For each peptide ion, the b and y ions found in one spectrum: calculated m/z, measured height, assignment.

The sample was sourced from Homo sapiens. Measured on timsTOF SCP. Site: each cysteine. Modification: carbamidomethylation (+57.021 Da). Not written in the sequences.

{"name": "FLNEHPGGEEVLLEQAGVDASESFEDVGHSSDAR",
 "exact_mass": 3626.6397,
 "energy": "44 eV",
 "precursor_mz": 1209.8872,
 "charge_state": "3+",
 "peaks": {"246.1561": [1000, "y2+"],"535.2471": [805, "y5+"],"641.3042": [372, "b5+"],"672.3060": [602, "y6+"],"729.3275": [558, "y7+"],"932.9008": [956, "y18++"]}}

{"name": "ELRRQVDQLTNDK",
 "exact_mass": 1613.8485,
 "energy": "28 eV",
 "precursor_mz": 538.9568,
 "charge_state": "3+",
 "peaks": {"262.1397": [455, "y2+"],"376.1827": [555, "y3+"],"399.2350": [598, "b3+"],"449.2487": [1000, "b7++"],"477.2303": [679, "y4+"],"513.2780": [622, "b8++"],"569.8200": [411, "b9++"],"590.3144": [545, "y5+"],"620.3439": [378, "b10++"],"677.3653": [521, "b11++"],"718.3730": [201, "y6+"],"734.8788": [737, "b12++"]}}

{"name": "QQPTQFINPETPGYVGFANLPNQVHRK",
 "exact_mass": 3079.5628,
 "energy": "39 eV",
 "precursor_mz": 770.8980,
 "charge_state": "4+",
 "peaks": {"257.1244": [792, "b2+"],"440.2728": [429, "y3+"],"455.2249": [510, "b4+"],"496.2934": [799, "y8++"],"539.3412": [550, "y4+"],"583.2834": [832, "b5+"],"588.8334": [799, "y10++"],"662.3677": [1000, "y11++"],"667.3998": [369, "y5+"],"690.8784": [597, "y12++"],"730.3519": [443, "b6+"],"740.4126": [463, "y13++"],"821.9443": [450, "y14++"],"843.4359": [302, "b7+"],"850.4550": [423, "y15++"],"878.4955": [853, "y7+"],"898.9814": [537, "y16++"],"949.5052": [74, "y17++"],"957.4789": [523, "b8+"],"991.5796": [477, "y8+"],"1014.0265": [624, "y18++"],"1062.5529": [926, "y19++"],"1105.6226": [785, "y9+"],"1176.6597": [81, "y10+"]}}

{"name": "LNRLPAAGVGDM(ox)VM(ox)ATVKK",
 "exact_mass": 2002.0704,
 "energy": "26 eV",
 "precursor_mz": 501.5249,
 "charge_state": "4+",
 "peaks": {"275.2078": [706, "y2+"],"333.2083": [757, "b6++"],"384.2354": [360, "b3+"],"497.3194": [596, "b4+"],"527.7672": [640, "y9++"],"546.3610": [184, "y5+"],"556.2780": [1000, "y10++"],"634.3229": [765, "y12++"],"665.4093": [507, "b6+"],"669.8414": [912, "y13++"],"693.3964": [434, "y6+"],"793.4679": [669, "b8+"],"1111.5486": [419, "y10+"]}}

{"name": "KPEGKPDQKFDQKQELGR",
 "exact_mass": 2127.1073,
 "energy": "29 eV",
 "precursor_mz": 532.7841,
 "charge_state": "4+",
 "peaks": {"345.2245": [466, "y3+"],"365.7140": [456, "y6++"],"429.7432": [646, "y7++"],"474.2671": [281, "y4+"],"487.2567": [311, "y8++"],"504.7773": [1000, "b9++"],"578.3115": [558, "b10++"],"602.3256": [359, "y5+"],"635.8250": [364, "b11++"],"688.8677": [539, "y11++"],"699.8542": [573, "b12++"],"730.4206": [291, "y6+"],"752.3937": [432, "b7+"],"763.9017": [388, "b13++"],"794.9075": [184, "y13++"],"858.4792": [112, "y7+"],"880.4523": [151, "b8+"],"887.4658": [461, "y15++"],"973.5062": [461, "y8+"]}}

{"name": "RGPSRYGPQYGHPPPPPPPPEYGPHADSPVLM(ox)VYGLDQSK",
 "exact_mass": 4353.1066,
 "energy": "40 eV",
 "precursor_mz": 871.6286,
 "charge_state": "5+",
 "peaks": {"455.2375": [469, "y8++"],"477.2303": [479, "y4+"],"610.3020": [311, "b11++"],"647.3359": [358, "y6+"],"678.8314": [1000, "b12++"],"727.3578": [553, "b13++"],"784.3873": [605, "y14++"],"810.3992": [395, "y7+"],"871.4533": [521, "b8+"],"872.9370": [579, "b16++"],"909.4677": [405, "y8+"],"1056.5031": [195, "y9+"],"1305.6309": [111, "y24++"]}}

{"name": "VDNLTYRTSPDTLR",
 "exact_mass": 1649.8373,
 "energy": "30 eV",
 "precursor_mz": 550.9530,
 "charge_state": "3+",
 "peaks": {"329.1456": [309, "b3+"],"344.6848": [236, "y6++"],"389.2507": [185, "y3+"],"442.2296": [130, "b4+"],"473.2592": [60, "y8++"],"482.2484": [234, "b8++"],"504.2776": [228, "y4+"],"525.7643": [272, "b9++"],"554.7909": [185, "y9++"],"601.3304": [179, "y5+"],"605.3148": [1000, "y10++"],"661.8568": [198, "y11++"],"688.3624": [300, "y6+"],"718.8782": [289, "y12++"],"776.3917": [625, "y13++"],"789.4101": [106, "y7+"],"862.4418": [134, "b7+"],"1050.5215": [143, "b9+"]}}

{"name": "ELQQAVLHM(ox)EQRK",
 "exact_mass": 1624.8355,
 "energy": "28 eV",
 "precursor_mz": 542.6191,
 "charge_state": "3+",
 "peaks": {"303.2139": [367, "y2+"],"422.7083": [489, "y6++"],"479.2504": [1000, "y7++"],"528.7845": [400, "y8++"],"560.3151": [450, "y4+"],"564.3032": [428, "y9++"],"570.2882": [355, "b5+"],"628.3324": [733, "y10++"],"692.3617": [733, "y11++"],"707.3505": [539, "y5+"],"748.9037": [494, "y12++"],"844.4094": [745, "y6+"],"957.4935": [189, "y7+"]}}

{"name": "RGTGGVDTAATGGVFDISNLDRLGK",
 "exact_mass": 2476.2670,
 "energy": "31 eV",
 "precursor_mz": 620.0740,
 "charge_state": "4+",
 "peaks": {"372.6854": [900, "b8++"],"408.2039": [883, "b9++"],"429.2205": [450, "b5+"],"443.7225": [1000, "b10++"],"451.7563": [728, "y8++"],"473.3195": [311, "y4+"],"494.2463": [833, "b11++"],"528.2889": [306, "b6+"],"565.8118": [483, "y10++"],"588.3464": [522, "y5+"],"639.3461": [561, "y11++"],"643.3158": [633, "b7+"],"701.4304": [594, "y6+"],"717.3910": [56, "y13++"],"744.3635": [956, "b8+"],"745.9017": [572, "y14++"],"796.4255": [645, "y15++"],"815.4006": [322, "b9+"],"815.4734": [422, "y7+"],"831.9441": [539, "y16++"],"867.4626": [611, "y17++"],"886.4377": [200, "b10+"],"902.5054": [583, "y8+"],"975.5000": [483, "y19++"],"987.4854": [417, "b11+"],"1015.5895": [311, "y9+"],"1130.6165": [328, "y10+"],"1277.6848": [439, "y11+"]}}

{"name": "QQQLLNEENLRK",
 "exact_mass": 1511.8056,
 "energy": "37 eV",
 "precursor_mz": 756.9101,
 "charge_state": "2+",
 "peaks": {"257.1244": [535, "b2+"],"385.1830": [542, "b3+"],"498.2671": [812, "b4+"],"530.3409": [486, "y4+"],"611.3511": [472, "b5+"],"659.3835": [1000, "y5+"],"788.4261": [576, "y6+"],"902.4690": [583, "y7+"],"1015.5531": [417, "y8+"],"1128.6372": [340, "y9+"],"1256.6957": [451, "y10+"]}}

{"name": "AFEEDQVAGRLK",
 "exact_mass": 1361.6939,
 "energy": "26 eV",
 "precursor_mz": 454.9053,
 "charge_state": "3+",
 "peaks": {"322.2161": [203, "y6++"],"348.1554": [287, "b3+"],"386.2454": [345, "y7++"],"473.3195": [276, "y4+"],"477.1980": [140, "b4+"],"508.2802": [278, "y9++"],"544.3566": [655, "y5+"],"572.8015": [1000, "y10++"],"592.2249": [249, "b5+"],"643.4250": [146, "y6+"],"646.3357": [280, "y11++"],"720.2835": [167, "b6+"],"771.4835": [172, "y7+"],"886.5105": [79, "y8+"],"1015.5531": [241, "y9+"]}}

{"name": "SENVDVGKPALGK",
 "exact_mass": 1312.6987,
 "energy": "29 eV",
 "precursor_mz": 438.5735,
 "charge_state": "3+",
 "peaks": {"317.2183": [267, "y3+"],"331.1248": [315, "b3+"],"388.2554": [183, "y4+"],"442.7636": [244, "y9++"],"485.3082": [1000, "y5+"],"492.2979": [250, "y10++"],"545.2202": [152, "b5+"],"549.3193": [376, "y11++"],"613.4032": [289, "y6+"],"670.4246": [233, "y7+"],"769.4930": [239, "y8+"],"884.5200": [160, "y9+"]}}

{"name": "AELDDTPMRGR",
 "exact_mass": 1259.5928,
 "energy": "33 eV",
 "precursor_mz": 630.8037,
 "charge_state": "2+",
 "peaks": {"314.1711": [634, "b3+"],"388.2415": [679, "y3+"],"429.1980": [322, "b4+"],"519.2820": [357, "y4+"],"544.2249": [1000, "b5+"],"616.3348": [902, "y5+"],"717.3824": [366, "y6+"],"832.4094": [509, "y7+"],"947.4363": [527, "y8+"],"1029.4669": [393, "b9+"]}}

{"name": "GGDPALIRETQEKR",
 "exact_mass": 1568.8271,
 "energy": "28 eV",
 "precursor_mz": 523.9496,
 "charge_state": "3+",
 "peaks": {"303.2139": [286, "y2+"],"432.2565": [333, "y3+"],"455.2431": [411, "b9++"],"473.7569": [593, "y7++"],"511.2511": [186, "b6+"],"530.2989": [463, "y8++"],"560.3151": [493, "y4+"],"586.8409": [814, "y9++"],"622.3595": [1000, "y10++"],"624.3351": [584, "b7+"],"661.3628": [242, "y5+"],"670.8859": [667, "y11++"],"728.3994": [459, "y12++"],"790.4053": [286, "y6+"]}}